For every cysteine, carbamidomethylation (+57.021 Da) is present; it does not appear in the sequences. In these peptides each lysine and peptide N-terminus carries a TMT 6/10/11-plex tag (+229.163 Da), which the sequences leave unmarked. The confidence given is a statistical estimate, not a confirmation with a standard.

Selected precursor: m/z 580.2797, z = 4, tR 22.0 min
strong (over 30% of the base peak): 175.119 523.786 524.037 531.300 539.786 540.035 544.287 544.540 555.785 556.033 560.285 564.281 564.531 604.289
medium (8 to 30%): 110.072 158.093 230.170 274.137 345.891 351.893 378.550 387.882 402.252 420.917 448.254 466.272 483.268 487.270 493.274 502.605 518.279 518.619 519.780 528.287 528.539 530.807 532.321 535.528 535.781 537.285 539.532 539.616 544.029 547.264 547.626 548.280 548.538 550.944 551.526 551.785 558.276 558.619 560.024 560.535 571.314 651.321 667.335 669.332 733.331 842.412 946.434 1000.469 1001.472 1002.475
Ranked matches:
1. RGS[+79.9663]KGHM[+15.9949]NYEGPGM[+15.9949]AR [70%]
2. RGSKGHM[+15.9949]NY[+79.9663]EGPGM[+15.9949]AR [20%]
The doubt is over which residue is modified.
From protein: Serine/threonine-protein kinase WNK1 (Wnk1, P83741)
Position in protein: 2263-2278
Precursor neutral mass: 2317.090 Da
Marked peaks (first sequence): {"imm. H": 110.072, "y1-NH3": 158.093, "y1": 175.119, "tag ion": 230.170, "y5 2+": 274.137, "b6 3+": 387.882, "y5-CH4SO": 483.268, "y5": 547.264, "precursor-H3PO4 4+": 555.785, "precursor-H3PO4 4+ iso1": 556.033, "precursor-CH4SO 4+": 564.281, "precursor-CH4SO 4+ iso1": 564.531, "y6": 604.289, "y7-CH4SO": 669.332, "y7": 733.331, "y9-CH4SO": 946.434}

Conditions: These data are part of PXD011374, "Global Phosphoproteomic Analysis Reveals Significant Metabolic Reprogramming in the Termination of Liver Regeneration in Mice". Sample: Mus musculus. Conditions of this sample: material: liver; extract: phosphopeptides (IMAC enrichment). The protease here was trypsin. Tandem mass spectra were obtained on Q Exactive Plus by means of HCD fragmentation.